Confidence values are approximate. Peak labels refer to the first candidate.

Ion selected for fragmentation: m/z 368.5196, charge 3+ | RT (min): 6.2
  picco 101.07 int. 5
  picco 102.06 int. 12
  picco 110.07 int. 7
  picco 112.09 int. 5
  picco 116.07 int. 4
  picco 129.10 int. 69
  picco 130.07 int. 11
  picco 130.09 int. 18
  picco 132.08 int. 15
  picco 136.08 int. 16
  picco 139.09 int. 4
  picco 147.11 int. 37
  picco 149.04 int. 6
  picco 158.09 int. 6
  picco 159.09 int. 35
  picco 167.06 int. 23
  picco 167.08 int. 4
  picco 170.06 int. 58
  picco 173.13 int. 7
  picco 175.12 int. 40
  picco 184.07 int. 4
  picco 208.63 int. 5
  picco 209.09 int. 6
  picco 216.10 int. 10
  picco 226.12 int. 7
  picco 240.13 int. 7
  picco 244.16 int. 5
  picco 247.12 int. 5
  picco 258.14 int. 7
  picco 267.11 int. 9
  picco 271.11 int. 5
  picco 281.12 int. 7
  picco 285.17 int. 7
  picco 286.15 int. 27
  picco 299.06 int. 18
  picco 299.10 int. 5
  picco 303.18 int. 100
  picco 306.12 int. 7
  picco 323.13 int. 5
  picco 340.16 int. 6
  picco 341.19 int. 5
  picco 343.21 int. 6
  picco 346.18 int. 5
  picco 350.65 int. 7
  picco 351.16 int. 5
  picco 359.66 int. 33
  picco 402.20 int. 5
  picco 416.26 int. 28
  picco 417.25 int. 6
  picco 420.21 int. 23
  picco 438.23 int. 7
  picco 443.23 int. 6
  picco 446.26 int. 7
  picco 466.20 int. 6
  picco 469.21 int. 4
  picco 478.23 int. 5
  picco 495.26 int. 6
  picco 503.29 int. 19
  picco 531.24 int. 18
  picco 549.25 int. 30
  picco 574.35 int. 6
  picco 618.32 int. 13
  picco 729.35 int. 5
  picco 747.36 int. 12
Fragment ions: imm Q 101.07 | imm E 102.06 | imm R-NH3 112.09 | y1-NH3 158.09 | y1 175.12 | y3++ 208.63 | y2-H2O 285.17 | y2-NH3 286.15 | y2 303.18 | y3 416.26 | y7++ 438.23 | y8++ 495.26 | y4 503.29 | y5 618.32 | y6-H2O 729.35 | y6 747.36
Possible peptides:
1) NNKEDSLQR [99%]
Modifications: none
Chemical formula: C43H74N16O18
Calculated mass: 1102.5367 Da
Matched intensity: 33%
Backbone bonds with an ion: 8 of 8
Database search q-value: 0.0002
Neutral mass: 1102.537 Da
Order not fixed by the main ion series: none

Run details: Source organism: Marchantia polymorpha. The sample: run type: fraction series; material: thallus with rhizoids; pooled conditions: Tak-1, Tak-2, Mpfer-1, Mpmri-1; extract: strong cation exchange fractionation; fraction: SCX fraction 7. Proteins were proteolysed with trypsin. Data were collected with HCD fragmentation on Q Exactive Plus.